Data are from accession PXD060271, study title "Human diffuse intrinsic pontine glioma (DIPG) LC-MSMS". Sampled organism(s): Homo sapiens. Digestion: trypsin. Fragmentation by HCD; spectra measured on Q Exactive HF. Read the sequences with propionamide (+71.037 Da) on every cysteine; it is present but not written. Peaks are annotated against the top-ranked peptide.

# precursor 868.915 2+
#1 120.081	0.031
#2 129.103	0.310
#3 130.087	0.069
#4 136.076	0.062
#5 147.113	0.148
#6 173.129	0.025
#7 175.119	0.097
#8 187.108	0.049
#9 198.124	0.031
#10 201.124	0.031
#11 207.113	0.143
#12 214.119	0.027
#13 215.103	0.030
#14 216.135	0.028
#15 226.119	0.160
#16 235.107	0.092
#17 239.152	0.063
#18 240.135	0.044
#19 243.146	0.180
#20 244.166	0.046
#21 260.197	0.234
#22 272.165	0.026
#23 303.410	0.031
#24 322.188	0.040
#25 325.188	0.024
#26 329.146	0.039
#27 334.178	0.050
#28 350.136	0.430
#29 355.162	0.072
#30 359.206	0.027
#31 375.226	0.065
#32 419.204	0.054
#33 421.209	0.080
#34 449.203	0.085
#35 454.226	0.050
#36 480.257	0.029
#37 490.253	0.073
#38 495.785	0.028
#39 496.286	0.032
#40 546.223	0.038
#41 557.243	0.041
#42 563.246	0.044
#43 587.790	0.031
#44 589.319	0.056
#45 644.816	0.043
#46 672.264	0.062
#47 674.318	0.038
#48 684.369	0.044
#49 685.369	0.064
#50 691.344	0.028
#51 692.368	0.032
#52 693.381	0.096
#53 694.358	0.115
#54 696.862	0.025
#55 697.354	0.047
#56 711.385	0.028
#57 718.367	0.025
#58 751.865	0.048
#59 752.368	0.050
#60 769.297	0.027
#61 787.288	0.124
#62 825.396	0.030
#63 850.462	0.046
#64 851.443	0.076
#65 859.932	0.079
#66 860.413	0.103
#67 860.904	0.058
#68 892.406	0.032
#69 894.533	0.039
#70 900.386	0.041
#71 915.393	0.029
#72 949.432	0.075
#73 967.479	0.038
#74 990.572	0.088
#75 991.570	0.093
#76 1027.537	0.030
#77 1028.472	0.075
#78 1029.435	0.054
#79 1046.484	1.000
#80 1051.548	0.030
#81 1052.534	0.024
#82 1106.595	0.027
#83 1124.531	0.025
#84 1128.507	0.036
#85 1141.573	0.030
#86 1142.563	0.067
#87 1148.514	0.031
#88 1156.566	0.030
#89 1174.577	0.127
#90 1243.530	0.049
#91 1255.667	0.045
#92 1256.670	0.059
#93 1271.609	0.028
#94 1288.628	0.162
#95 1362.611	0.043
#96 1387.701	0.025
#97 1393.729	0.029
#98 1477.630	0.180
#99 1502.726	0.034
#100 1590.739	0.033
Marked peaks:
immonium F 120.081
y1-H2O 129.103
y1-NH3 130.087
y1 147.113
int(DV-CO) 187.108
a2 207.113
int(VN) 214.119
int(DV) 215.103
b2 235.107
int(NK) 243.146
y2 260.197
int(DVN) 329.146
b3 350.136
y3 375.226
a4 421.209
b4 449.203
y4 490.253
b5-NH3 546.223
int(PGCEV) 557.243
b5 563.246
y10^2 587.790
y5 589.319
y11^2 644.816
int(PGCEVD) 672.264
b6-NH3 674.318
b6 691.344
y12^2 694.358
y6 718.367
y13^2 751.865
y13^2 isotope 752.368
y14^2 825.396
parent-NH3^2 860.413
y7 892.406
y8 949.432
y9-H2O 1028.472
y9 1046.484
b10 1148.514
y10-H2O 1156.566
y10 1174.577
y11-NH3 1271.609
y11 1288.628
b12 1362.611
y12 1387.701
b13 1477.630
y13 1502.726
b14 1590.739
Peptide: SFDVNKPGCEVDDLK
P(correct): 0.99
Molecular formula: C74H117N19O27S | Calculated mass: 1735.8087 Da | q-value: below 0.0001 | Stretches of unproven order: none